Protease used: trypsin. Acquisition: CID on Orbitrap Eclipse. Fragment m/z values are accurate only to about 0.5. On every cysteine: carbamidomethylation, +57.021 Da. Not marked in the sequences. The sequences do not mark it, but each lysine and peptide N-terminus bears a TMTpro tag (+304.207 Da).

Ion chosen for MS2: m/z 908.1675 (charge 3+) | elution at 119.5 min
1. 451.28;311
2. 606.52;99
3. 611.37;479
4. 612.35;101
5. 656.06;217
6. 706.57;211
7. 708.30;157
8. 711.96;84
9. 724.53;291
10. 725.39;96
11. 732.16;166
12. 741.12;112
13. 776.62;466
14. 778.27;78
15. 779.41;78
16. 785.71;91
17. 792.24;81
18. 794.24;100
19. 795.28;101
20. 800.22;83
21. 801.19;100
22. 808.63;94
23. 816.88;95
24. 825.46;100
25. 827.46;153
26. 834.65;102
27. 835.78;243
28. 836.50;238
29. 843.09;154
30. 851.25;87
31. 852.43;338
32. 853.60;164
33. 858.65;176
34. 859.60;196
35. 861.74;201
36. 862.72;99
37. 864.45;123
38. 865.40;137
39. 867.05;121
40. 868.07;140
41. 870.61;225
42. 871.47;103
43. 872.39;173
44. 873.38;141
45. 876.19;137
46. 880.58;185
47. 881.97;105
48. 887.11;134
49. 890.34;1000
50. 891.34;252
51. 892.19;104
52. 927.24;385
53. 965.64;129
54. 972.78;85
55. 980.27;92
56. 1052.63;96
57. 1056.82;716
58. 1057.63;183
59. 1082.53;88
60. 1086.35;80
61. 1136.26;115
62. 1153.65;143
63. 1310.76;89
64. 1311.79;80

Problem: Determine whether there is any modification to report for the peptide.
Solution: Negative.

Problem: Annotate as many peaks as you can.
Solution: 451.28 = y1; 611.37 = y2; 612.35 = y2 iso1; 656.06 = b9 2+; 706.57 = b10 2+; 724.53 = y3; 725.39 = y3 iso1; 776.62 = b12-H2O 2+; 785.71 = b12 2+; 852.43 = y4; 853.60 = y4 iso1; 870.61 = b14-H2O 2+; 927.24 = b15-H2O 2+; 965.64 = y5; 1052.63 = y6; 1056.82 = b17 2+; 1082.53 = b7; 1153.65 = y7; 1310.76 = b9

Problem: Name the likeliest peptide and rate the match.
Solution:
- TTSDLFLEVTSATSLQICK 99%

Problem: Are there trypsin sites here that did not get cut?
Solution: No missed cleavages.

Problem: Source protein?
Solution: Leucine-rich repeat-containing protein 47 (LRRC47, Q8N1G4), residues 475 to 493.